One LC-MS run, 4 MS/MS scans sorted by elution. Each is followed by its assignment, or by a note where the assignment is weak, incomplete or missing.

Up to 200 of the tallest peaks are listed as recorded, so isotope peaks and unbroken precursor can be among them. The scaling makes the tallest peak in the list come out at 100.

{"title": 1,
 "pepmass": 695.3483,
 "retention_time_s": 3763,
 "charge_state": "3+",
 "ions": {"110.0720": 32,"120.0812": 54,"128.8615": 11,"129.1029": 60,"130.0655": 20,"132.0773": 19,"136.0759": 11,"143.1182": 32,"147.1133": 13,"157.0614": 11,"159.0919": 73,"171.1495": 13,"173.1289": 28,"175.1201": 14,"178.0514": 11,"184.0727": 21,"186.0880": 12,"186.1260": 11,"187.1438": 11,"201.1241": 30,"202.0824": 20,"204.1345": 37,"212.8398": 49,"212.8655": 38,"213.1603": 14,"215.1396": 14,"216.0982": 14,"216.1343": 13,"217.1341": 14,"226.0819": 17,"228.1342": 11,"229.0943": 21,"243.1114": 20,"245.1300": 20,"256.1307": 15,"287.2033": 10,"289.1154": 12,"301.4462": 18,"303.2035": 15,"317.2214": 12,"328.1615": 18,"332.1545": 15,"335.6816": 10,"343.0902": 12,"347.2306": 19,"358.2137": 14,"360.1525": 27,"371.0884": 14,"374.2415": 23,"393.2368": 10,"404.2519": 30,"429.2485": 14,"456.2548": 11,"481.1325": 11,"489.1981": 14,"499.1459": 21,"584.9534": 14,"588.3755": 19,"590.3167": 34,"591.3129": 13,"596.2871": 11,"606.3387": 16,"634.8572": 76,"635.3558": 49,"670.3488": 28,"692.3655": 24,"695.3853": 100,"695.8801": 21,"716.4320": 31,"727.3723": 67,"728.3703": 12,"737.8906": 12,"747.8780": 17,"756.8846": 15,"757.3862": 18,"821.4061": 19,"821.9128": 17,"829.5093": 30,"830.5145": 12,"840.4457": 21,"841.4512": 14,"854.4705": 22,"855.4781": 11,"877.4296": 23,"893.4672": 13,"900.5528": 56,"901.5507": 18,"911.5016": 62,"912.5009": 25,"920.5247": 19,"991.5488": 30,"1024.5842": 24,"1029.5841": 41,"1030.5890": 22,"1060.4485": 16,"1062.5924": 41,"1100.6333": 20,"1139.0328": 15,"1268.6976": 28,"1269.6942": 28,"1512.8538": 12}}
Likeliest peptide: ISNQEEDPFIAIHADSK[Carbamidomethyl]L - 70%
Neutral mass: 2083.023 Da
Fragment matches:
- y2+, 317.2214
- y3+, 404.2519
- y5+, 590.3167
- y6+, 727.3723
- y7+, 840.4457
- y8+, 911.5016
- y8++, 456.2548
- y9+, 1024.5842
- y11+, 1268.6976
- y11++, 634.8572
- y12++, 692.3655
- y13++, 756.8846
- y14++, 821.4061
- b2+, 201.1241
- b9+, 1060.4485
- b13++, 747.8780
- y8-H2O+, 893.4672
- a2+, 173.1289
- PFI internal, 358.2137
- PFIA internal, 429.2485
- EDPF internal, 489.1981
- imm. H, 110.0720
- imm. F, 120.0812
- y11++ 13C, 635.3558
- y6+ 13C, 728.3703
- y13++ 13C, 757.3862
- y14++ 13C, 821.9128
- y7+ 13C, 841.4512
- y8+ 13C, 912.5009
- y11+ 13C, 1269.6942

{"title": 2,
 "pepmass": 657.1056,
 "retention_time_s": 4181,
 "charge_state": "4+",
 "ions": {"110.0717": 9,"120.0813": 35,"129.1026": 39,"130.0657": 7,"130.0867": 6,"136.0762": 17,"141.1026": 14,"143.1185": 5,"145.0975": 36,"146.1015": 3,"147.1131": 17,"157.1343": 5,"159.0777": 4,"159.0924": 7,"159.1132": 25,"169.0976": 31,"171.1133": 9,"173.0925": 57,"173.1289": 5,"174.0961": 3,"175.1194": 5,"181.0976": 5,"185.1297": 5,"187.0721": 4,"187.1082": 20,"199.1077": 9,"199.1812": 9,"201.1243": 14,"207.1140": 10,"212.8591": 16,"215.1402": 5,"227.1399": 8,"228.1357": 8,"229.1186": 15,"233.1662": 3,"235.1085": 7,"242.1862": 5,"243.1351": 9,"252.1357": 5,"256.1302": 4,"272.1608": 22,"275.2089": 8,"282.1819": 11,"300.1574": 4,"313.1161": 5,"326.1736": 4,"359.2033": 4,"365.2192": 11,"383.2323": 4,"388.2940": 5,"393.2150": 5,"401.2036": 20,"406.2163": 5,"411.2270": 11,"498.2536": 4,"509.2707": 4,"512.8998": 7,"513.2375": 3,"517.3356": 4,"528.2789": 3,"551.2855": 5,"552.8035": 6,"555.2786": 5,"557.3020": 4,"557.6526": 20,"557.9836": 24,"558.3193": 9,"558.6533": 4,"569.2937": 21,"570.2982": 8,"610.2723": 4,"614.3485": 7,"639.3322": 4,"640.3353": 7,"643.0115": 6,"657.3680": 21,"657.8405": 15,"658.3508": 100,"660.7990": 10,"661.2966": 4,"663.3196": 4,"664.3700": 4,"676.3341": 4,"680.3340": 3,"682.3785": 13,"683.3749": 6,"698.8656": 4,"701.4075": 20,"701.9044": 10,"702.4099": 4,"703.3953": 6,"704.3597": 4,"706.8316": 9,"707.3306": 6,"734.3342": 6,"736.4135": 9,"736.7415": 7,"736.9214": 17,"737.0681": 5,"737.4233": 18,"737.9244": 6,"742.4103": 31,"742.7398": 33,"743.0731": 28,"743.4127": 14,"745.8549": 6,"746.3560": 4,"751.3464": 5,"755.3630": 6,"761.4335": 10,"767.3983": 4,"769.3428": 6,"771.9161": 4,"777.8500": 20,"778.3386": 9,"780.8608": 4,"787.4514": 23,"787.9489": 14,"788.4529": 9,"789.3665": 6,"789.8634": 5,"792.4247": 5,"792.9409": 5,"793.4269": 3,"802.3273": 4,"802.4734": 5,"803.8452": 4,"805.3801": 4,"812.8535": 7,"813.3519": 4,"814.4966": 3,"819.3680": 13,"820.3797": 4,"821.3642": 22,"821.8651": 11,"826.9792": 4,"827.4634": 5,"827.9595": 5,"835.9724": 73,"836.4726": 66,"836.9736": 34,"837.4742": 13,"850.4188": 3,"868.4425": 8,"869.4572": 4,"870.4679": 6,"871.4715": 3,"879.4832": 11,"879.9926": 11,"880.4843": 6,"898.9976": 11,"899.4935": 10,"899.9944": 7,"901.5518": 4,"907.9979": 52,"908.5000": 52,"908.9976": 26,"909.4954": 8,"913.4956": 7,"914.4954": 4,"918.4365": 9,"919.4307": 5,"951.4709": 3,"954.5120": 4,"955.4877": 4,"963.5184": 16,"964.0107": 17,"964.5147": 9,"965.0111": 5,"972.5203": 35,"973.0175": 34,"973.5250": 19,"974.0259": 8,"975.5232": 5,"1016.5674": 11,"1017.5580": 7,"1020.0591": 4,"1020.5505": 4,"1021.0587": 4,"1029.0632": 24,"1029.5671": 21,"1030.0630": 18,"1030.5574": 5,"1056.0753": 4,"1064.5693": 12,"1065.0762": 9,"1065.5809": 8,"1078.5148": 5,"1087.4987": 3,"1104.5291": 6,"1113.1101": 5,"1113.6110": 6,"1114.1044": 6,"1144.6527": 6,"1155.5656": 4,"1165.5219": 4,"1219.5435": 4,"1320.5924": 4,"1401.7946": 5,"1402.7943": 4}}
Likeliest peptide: TAVEPALEGSPTAGSLKDVVEE[Carbamidomethyl]LKK - 35% or TAVEPALEGSPTAGSLKDVVE[Carbamidomethyl]ELKK - 35%
Neutral mass: 2624.393 Da
Fragment matches under the best match:
- y1+, 147.1131
- y2+, 275.2089
- y3+, 388.2940
- y5+, 703.3953
- y6+, 802.4734
- y8+, 1016.5674
- y9+, 1144.6527
- y12+, 1401.7946
- y12++, 701.4075
- y13++, 736.9214
- y14++, 787.4514
- y15++, 835.9724
- y15+++, 557.6526
- y16++, 879.4832
- y17++, 907.9979
- y18++, 972.5203
- y19++, 1029.0632
- y20++, 1064.5693
- y21++, 1113.1101
- y21+++, 742.4103
- b2+, 173.0925
- b3+, 272.1608
- b4+, 401.2036
- b5+, 498.2536
- b6+, 569.2937
- b7+, 682.3785
- b9+, 868.4425
- b10+, 955.4877
- y1-H2O+, 129.1026
- y1-NH3+, 130.0867
- y15-NH3++, 827.4634
- y17-H2O++, 898.9976
- y18-H2O++, 963.5184
- y19-H2O++, 1020.0591
- y20-NH3++, 1056.0753
- b6-H2O+, 551.2855
- b7-H2O+, 664.3700
- a2+, 145.0975
- PA-CO internal, 141.1026
- AV-CO internal, 143.1185
- AL-CO internal, 157.1343
- EG-CO internal, 159.0777
- PA internal, 169.0976
- AV internal, 171.1133
- SL-CO internal, 173.1289
- PT-H2O internal, 181.0976
- AL internal, 185.1297
- EG internal, 187.0721
- PT internal, 199.1077
- SL internal, 201.1243
- LE-CO internal, 215.1402
- VE internal, 229.1186
- LK internal, 242.1862
- LE internal, 243.1351
- PAL internal, 282.1819
- E[Carbamidomethyl]L internal, 300.1574
- VEP internal, 326.1736
- EPAL internal, 411.2270
- PALEGS internal, 555.2786
- a2+ 13C, 146.1015
- b2+ 13C, 174.0961
- y15+++ 13C, 557.9836
- y15+++ 13C2, 558.3193
- y15+++ 13C3, 558.6533
- b6+ 13C, 570.2982
- y12++ 13C, 701.9044
- y12++ 13C2, 702.4099
- y13++ 13C, 737.4233
- y13++ 13C2, 737.9244
- y21+++ 13C, 742.7398
- y21+++ 13C2, 743.0731
- y21+++ 13C3, 743.4127
- y14++ 13C, 787.9489
- y14++ 13C2, 788.4529
- y15-NH3++ 13C, 827.9595
- y15++ 13C, 836.4726
- y15++ 13C2, 836.9736
- y15++ 13C3, 837.4742
- y16++ 13C, 879.9926
- y17-H2O++ 13C, 899.4935
- y17-H2O++ 13C2, 899.9944
- y17++ 13C, 908.5000
- y17++ 13C2, 908.9976
- y17++ 13C3, 909.4954
- y18++ 13C, 973.0175
- y18++ 13C2, 973.5250
- y18++ 13C3, 974.0259
- y19++ 13C, 1029.5671
- y19++ 13C2, 1030.0630
- y19++ 13C3, 1030.5574
- y20++ 13C, 1065.0762
- y20++ 13C2, 1065.5809
- y21++ 13C, 1113.6110
- y21++ 13C2, 1114.1044
- y12+ 13C, 1402.7943

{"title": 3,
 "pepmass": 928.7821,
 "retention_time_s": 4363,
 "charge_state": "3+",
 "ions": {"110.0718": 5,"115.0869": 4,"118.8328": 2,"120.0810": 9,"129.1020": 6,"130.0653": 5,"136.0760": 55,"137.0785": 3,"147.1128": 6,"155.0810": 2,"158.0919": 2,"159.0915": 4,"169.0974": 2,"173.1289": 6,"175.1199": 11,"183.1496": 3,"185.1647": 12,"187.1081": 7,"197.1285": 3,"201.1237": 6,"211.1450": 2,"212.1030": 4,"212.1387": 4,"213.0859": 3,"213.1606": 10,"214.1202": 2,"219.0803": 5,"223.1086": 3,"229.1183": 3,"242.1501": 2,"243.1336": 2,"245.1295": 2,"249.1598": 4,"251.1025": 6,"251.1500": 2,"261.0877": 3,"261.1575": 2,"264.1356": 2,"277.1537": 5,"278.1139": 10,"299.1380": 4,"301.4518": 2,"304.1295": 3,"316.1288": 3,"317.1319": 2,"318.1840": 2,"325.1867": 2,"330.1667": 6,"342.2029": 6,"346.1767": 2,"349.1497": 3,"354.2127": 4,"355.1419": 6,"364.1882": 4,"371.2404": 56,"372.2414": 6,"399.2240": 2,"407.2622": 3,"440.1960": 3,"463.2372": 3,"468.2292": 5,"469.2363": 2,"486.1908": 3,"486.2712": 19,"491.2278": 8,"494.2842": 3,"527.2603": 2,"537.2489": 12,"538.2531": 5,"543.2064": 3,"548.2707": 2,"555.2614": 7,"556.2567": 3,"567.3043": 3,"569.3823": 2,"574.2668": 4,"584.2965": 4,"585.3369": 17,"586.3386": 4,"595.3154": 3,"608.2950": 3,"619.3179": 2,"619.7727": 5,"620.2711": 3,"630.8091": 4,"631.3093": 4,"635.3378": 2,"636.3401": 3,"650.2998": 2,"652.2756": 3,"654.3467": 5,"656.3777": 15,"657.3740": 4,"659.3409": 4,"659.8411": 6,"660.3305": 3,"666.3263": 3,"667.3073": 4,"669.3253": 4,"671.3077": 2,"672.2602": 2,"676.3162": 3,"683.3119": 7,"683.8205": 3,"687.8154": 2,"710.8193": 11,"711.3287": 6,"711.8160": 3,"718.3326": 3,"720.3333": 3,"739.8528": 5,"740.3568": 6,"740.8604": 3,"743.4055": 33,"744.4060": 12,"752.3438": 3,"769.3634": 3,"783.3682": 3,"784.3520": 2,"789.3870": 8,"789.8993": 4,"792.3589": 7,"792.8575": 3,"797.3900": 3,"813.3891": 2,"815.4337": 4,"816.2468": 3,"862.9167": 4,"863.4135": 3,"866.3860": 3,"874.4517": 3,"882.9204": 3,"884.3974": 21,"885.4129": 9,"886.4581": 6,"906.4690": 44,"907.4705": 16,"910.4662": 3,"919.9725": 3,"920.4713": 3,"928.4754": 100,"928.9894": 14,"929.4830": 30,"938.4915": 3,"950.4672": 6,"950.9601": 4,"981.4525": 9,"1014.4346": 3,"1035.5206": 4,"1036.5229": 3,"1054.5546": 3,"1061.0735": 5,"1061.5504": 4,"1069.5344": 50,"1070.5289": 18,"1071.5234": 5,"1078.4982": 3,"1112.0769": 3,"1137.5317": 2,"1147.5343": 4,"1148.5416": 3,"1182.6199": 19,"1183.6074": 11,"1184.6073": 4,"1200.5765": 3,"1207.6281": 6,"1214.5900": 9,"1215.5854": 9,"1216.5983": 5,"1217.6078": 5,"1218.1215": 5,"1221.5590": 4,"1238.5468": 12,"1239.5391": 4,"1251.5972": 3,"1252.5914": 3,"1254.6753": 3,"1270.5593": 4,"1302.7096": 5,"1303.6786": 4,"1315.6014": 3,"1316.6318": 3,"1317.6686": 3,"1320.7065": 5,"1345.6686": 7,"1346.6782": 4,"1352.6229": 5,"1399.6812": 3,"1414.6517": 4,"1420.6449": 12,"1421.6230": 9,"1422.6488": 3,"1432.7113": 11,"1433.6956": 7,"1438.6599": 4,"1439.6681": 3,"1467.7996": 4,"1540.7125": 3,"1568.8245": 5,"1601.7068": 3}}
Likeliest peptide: VIEGPSADDPPC[Carbamidomethyl]ISYLYYSAVDPVR as its M+1 isotope - 99%
Chemical formula: C125H187N29O41S; Source protein: ferroxidase (hephl1a, X1WD76); Neutral mass: 2783.324 Da (M+1 peak); Order not fixed by the main ion series: V1-I2, P5-A7, P23-V24
Fragment matches:
- y1+, 175.1199
- y3+, 371.2404
- y4+, 486.2712
- y5+, 585.3369
- y6+, 656.3777
- y7+, 743.4055
- y8+, 906.4690
- y9+, 1069.5344
- y10+, 1182.6199
- y11+, 1345.6686
- y12+, 1432.7113
- y16++, 950.4672
- y22++, 1221.5590
- b2+, 213.1606
- b3+, 342.2029
- b4+, 399.2240
- b7+, 654.3467
- b8+, 769.3634
- b9+, 884.3974
- b10+, 981.4525
- b11+, 1078.4982
- b12+, 1238.5468
- b14+, 1438.6599
- b15+, 1601.7068
- y1-NH3+, 158.0919
- y3-NH3+, 354.2127
- b7-H2O+, 636.3401
- b9-H2O+, 866.3860
- b14-H2O+, 1420.6449
- a2+, 185.1647
- GP internal, 155.0810
- IS-CO internal, 173.1289
- PV internal, 197.1285
- IS internal, 201.1237
- DP internal, 213.0859
- SY-CO internal, 223.1086
- IE internal, 243.1336
- YL-CO internal, 249.1598
- SY internal, 251.1025
- YL internal, 277.1537
- ISY-H2O internal, 346.1767
- PPC[Carbamidomethyl] internal, 355.1419
- ISY internal, 364.1882
- PPC[Carbamidomethyl]I internal, 468.2292
- PPC[Carbamidomethyl]IS internal, 555.2614
- imm. Y, 136.0760
- imm. Y 13C, 137.0785
- y3+ 13C, 372.2414
- PPC[Carbamidomethyl]I internal 13C, 469.2363
- y5+ 13C, 586.3386
- y7+ 13C, 744.4060
- y8+ 13C, 907.4705
- y9+ 13C, 1070.5289
- y9+ 13C2, 1071.5234
- y11+ 13C, 1346.6782
- b14+ 13C, 1439.6681

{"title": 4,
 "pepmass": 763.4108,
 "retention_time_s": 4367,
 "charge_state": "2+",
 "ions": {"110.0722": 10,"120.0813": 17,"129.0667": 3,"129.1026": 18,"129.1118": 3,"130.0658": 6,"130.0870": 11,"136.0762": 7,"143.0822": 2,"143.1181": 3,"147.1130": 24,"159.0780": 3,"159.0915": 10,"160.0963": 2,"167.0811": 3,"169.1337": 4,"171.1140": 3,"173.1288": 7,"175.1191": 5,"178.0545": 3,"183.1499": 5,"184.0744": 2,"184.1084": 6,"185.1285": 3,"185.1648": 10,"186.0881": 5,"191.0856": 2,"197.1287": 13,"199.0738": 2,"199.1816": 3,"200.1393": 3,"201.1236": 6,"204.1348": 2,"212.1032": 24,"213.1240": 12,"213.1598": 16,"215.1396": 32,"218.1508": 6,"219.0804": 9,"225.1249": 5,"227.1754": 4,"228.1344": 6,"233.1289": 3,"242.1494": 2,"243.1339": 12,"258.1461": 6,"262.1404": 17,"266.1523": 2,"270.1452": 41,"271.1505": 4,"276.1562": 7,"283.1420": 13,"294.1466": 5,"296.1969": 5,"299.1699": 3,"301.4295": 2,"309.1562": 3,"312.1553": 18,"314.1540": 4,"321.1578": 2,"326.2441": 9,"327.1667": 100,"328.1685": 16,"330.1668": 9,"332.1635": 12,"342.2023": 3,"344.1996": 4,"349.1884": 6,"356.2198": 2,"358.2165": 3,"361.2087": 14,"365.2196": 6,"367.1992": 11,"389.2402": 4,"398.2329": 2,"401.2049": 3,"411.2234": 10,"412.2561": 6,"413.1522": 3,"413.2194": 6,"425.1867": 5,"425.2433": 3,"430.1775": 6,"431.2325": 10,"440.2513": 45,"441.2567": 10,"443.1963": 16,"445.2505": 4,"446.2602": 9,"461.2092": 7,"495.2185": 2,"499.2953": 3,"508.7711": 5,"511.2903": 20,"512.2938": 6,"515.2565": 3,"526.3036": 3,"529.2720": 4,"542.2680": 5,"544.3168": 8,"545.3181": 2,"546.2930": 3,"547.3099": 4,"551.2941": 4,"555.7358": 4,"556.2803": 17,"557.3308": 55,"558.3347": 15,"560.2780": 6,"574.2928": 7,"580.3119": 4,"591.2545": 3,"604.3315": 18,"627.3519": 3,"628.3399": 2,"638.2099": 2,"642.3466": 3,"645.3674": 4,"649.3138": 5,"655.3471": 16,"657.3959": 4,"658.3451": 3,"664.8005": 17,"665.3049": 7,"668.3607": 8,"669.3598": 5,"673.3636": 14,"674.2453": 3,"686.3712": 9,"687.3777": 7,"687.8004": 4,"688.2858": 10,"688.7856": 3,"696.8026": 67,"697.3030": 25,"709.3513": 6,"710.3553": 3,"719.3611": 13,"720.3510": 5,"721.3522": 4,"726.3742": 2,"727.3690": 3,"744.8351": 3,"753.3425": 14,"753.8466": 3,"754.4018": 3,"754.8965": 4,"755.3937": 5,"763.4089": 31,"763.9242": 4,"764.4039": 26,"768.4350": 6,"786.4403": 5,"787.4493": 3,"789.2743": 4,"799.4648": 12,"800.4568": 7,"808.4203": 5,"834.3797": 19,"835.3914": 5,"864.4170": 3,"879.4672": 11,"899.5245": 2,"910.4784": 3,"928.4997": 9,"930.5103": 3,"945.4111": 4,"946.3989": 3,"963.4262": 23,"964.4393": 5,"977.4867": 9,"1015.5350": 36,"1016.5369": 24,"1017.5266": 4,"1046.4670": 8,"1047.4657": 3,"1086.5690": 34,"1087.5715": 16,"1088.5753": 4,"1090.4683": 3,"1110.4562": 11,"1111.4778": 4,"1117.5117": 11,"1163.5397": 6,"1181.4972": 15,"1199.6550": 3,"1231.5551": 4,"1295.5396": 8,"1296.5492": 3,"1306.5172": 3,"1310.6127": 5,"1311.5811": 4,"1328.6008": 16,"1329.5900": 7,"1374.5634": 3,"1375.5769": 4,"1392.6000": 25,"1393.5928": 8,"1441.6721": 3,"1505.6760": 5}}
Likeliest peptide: [Formyl]-IAGGLASELEPVVDK - 90%
Chemical formula: C67H112N16O24; Source protein: Apolipoprotein A-II (apoa2, B3DFP9); Neutral mass: 1524.807 Da; Order not fixed by the main ion series: I1-A2, P11-V12
Fragment matches:
- y1+, 147.1130
- y2+, 262.1404
- y3+, 361.2087
- y5+, 557.3308
- y6+, 686.3712
- y7+, 799.4648
- y8+, 928.4997
- y9+, 1015.5350
- y10+, 1086.5690
- y11+, 1199.6550
- b2+, 213.1240
- b3+, 270.1452
- b4+, 327.1667
- b5+, 440.2513
- b6+, 511.2903
- b8+, 727.3690
- y1-H2O+, 129.1026
- y1-NH3+, 130.0870
- y6-H2O+, 668.3607
- b4-H2O+, 309.1562
- b7-H2O+, 580.3119
- b8-H2O+, 709.3513
- a2+, 185.1285
- a3+, 242.1494
- a4+, 299.1699
- a5+, 412.2561
- prec-H2O++, 754.4018
- prec-NH3++, 754.8965
- prec++, 763.4089
- AGG internal, 186.0881
- GGL internal, 228.1344
- PVV internal, 296.1969
- SEL-H2O internal, 312.1553
- SEL internal, 330.1668
- LASE internal, 401.2049
- PVVD internal, 411.2234
- EPVV internal, 425.2433
- b3+ 13C, 271.1505
- b4+ 13C, 328.1685
- b5+ 13C, 441.2567
- b6+ 13C, 512.2938
- y5+ 13C, 558.3347
- y6-H2O+ 13C, 669.3598
- y6+ 13C, 687.3777
- b8-H2O+ 13C, 710.3553
- prec-NH3++ 13C, 755.3937
- y9+ 13C, 1016.5369
- y10+ 13C, 1087.5715
- y10+ 13C2, 1088.5753

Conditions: The sample was prepared from Danio rerio. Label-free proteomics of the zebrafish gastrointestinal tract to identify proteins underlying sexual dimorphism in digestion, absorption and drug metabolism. The sample: material: gastrointestinal tract. Proteins were cut into peptides with trypsin. Fragment spectra were generated by HCD and measured on Q Exactive HF.